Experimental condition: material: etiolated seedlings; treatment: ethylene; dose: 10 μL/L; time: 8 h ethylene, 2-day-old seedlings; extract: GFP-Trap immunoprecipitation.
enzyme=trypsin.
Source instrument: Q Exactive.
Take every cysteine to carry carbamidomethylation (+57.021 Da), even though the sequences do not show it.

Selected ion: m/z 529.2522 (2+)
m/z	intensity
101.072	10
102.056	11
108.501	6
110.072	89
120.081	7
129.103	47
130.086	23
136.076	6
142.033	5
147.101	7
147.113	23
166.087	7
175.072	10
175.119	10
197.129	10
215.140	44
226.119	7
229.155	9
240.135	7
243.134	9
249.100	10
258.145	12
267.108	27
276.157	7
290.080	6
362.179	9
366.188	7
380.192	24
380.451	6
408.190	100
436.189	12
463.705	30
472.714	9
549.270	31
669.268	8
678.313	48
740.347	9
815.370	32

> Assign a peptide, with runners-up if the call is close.
LEHELCEK, 99%

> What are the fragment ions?
* 147.11 = y1
* 276.16 = y2
* 436.19 = y3
* 549.27 = y4
* 678.31 = y5
* 815.37 = y6
* 408.19 = y6²⁺
* 472.71 = y7²⁺
* 243.13 = b2
* 380.19 = b3
* 129.10 = y1-H2O
* 130.09 = y1-NH3
* 258.15 = y2-H2O
* 463.71 = y7-H2O²⁺
* 362.18 = b3-H2O
* 215.14 = a2
* 249.10 = EH-H2O internal
* 267.11 = EH internal
* 290.08 = CE internal
* 102.06 = immonium E
* 110.07 = immonium H

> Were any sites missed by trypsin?
None present.

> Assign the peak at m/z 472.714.
Peak m/z 472.714 -> y7²⁺: the last 7 residues (EHELCEK), charge 2+.

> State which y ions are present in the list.
y1, y2, y3, y4, y5, y6 and y7.